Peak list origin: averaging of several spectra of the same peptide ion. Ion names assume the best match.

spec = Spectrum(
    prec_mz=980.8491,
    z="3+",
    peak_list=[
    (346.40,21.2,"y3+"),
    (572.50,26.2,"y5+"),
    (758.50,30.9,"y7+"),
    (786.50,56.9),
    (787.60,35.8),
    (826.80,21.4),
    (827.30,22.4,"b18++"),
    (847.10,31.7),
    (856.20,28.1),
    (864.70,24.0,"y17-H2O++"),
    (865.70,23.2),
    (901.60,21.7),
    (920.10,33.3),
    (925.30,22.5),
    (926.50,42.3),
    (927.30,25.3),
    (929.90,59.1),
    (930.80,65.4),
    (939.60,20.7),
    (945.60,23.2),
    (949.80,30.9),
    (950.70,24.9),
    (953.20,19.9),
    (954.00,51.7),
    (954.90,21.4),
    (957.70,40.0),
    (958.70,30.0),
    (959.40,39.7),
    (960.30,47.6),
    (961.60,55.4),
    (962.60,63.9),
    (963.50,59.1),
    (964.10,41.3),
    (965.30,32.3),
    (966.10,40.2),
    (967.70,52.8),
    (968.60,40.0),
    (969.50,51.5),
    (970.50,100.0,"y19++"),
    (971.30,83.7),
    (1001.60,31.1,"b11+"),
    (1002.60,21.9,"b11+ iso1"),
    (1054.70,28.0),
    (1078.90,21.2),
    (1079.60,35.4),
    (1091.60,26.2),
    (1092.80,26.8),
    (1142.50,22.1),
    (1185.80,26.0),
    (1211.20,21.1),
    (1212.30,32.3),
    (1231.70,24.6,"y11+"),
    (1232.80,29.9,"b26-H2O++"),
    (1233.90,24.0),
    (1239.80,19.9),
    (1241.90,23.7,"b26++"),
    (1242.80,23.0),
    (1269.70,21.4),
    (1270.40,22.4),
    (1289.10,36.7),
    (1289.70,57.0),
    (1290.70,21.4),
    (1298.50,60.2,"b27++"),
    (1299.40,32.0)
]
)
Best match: GPTAHPIGVGNPPIGEGTGPQTFSVLIGNR
Match confidence: 90%
Formula: C130H206N38O40; Calculated mass: 2939.5254 Da; Protein: Copper-transporting ATPase 2 (Atp7b, Q64535); Location: 1110-1139; Species: Rattus norvegicus

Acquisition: organism=Rattus norvegicus. Fragmentation used: CID. MS2 resolution: low (0.5 m/z tolerance).